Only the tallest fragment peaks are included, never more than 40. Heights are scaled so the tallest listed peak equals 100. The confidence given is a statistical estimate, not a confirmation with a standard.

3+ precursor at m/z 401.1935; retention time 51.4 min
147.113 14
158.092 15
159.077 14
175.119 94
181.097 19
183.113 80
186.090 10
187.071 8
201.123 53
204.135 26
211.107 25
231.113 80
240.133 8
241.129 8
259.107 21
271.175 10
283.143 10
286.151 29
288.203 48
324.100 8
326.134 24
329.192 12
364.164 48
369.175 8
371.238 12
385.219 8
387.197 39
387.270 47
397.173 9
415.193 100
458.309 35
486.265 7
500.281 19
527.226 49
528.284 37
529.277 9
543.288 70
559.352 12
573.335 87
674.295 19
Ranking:
- REEIFYC(+57.02)GK	0.99
Modifications: carbamidomethylation on C7
Formula: C53H80N14O16S
Error: -0.9 ppm
Share of listed intensity explained: 31%
Bond coverage: 7 of 8
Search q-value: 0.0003
From protein: Aldo-keto reductase family 1 member D1 (Akr1d1, P31210)
Position in protein: 78-86
Species: Rattus norvegicus
Measured neutral mass: 1200.559 Da
Order not fixed by the main ion series: R1-E2
Fragment ions: 147.11 y1, 204.14 y2, 286.15 b2, 364.16 y3, 387.20 a3, 415.19 b3, 500.28 a4, 527.23 y4, 528.28 b4, 674.30 y5

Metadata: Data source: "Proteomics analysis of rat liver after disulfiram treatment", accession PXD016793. The sample comes from Rattus norvegicus. Sample details: strain: Sprague-Dawley; material: liver; treatment: none (standard diet alone); dose: 0 mg/kg body weight; medium: standard diet; time: 12 weeks. Digestion enzyme: trypsin. Measured on Q Exactive (HCD).